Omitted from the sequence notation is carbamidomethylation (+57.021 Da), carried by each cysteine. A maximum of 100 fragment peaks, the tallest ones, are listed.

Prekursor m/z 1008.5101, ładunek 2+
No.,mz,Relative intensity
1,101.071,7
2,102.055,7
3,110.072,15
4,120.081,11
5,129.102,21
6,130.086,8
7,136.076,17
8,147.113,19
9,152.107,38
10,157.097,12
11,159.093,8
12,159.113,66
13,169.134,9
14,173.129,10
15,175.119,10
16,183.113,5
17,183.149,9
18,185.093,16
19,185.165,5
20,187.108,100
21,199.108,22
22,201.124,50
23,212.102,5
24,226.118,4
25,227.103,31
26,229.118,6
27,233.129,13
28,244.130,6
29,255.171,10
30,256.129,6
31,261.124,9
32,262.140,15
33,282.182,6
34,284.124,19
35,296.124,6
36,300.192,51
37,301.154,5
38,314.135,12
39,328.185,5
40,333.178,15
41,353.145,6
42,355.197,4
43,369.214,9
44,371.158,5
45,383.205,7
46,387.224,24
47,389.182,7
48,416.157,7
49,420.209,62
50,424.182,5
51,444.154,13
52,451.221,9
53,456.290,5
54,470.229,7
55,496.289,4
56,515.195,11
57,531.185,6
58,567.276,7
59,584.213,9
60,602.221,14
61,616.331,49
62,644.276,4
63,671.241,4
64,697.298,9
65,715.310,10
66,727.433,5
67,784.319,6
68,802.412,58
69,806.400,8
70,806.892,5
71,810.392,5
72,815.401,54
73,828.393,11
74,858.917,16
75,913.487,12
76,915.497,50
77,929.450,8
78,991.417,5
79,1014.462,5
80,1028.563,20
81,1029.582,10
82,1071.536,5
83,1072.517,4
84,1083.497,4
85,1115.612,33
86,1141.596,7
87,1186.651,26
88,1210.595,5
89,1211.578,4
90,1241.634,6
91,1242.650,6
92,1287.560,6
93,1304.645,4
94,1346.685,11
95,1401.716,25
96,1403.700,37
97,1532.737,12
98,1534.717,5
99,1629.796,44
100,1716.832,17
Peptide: SVISPEGCASILWK(cr)SADK
Certainty: 0.90
Mods: crotonylation on K14
Chemical formula: C89H142N22O29S
Precursor error: +1.1 ppm
Share of listed intensity explained: 71%
Source protein: Acetyl-coenzyme A carboxylase carboxyl transferase subunit alpha (accA, P0ABD6)
Location: 226-243
Precursor neutral mass: 2015.006 Da
Ions assigned:
147.113: y1
262.140: y2
333.178: y3
420.209: y4
616.331: y5
802.412: y6
915.497: y7
1115.612: y9
1186.651: y10
1346.685: y11
1403.700: y12
1532.737: y13
1629.796: y14
815.401: y14++
1716.832: y15
858.917: y15++
187.108: b2
300.192: b3
387.224: b4
129.102: y1-H2O
130.086: y1-NH3
244.130: y2-H2O
806.400: y14-H2O++
806.892: y14-NH3++
282.182: b3-H2O
369.214: b4-H2O
159.113: a2
157.097: int(SP-CO)
173.129: int(IS-CO)
183.113: int(IS-H2O)
185.093: int(SP)
199.108: int(PE-CO)
201.124: int(IS)
227.103: int(PE)
284.124: int(PEG)
296.124: int(SPE-H2O)
314.135: int(SPE)
355.197: int(K(cr)SA)
371.158: int(SPEG)
383.205: int(WK(cr))
444.154: int(PEGC)
496.289: int(LWK(cr))
515.195: int(PEGCA)
602.221: int(PEGCAS)
102.055: immonium E
159.093: immonium W

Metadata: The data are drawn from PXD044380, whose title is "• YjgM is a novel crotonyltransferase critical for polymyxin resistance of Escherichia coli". Source species: Escherichia coli. Whole-cell protein digested with trypsin; crotonyl-lysine peptides enriched with anti-crotonyl resin; nanoLC on a 15 cm C18 column with a 40 min gradient; NSI Q Exactive Plus MS/MS. Sample details: material: whole-cell protein; genotype: wild type; extract: crotonyl-lysine peptide enrichment. The protease used was trypsin. These are HCD spectra.